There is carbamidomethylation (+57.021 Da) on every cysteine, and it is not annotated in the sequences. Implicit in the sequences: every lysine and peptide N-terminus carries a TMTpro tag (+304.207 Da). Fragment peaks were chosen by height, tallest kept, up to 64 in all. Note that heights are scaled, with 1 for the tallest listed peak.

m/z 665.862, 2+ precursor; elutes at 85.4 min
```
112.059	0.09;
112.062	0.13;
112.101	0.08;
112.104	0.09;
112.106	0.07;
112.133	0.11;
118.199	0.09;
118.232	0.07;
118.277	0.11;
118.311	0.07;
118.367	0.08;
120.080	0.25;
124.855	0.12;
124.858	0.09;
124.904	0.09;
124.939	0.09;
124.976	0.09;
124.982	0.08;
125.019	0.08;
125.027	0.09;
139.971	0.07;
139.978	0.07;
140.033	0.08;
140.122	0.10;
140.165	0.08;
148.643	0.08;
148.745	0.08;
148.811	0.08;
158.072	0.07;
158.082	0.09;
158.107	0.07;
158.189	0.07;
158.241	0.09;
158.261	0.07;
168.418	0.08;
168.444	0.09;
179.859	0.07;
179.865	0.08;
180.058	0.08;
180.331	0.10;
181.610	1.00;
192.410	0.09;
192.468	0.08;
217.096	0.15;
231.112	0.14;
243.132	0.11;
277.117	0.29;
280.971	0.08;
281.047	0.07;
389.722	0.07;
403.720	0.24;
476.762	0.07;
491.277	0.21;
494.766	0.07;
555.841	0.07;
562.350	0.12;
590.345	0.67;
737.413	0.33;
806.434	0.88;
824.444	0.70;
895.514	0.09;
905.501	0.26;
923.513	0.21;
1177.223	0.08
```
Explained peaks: 491.277 b2 +GE | 590.345 b3 +V | 737.413 b4 +F | 824.444 b5 +S | 923.513 b6 +V | 277.117 y2-H2O | 806.434 b5-H2O | 905.501 b6-H2O | 562.350 a3 | 895.514 a6 | 243.132 LE internal | 120.080 imm F
Match: GEVFSVLEF (very high, 98%)
Modified residues: only the fixed ones; Elemental formula: C57[13C]7H96N10[15N]2O18; Monoisotopic mass: 1329.7141 Da; Explained intensity: 43%; Backbone bonds with an ion: 5 of 8; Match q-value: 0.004; Taxon: Homo sapiens; Observed mass: 1329.709 Da; Residues whose order the peaks leave open: G1-E2, L7-F9

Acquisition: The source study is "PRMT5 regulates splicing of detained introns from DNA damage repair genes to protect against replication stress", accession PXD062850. Source species: Homo sapiens. For digestion, trypsin was used. Data were collected with HCD fragmentation on Orbitrap Eclipse.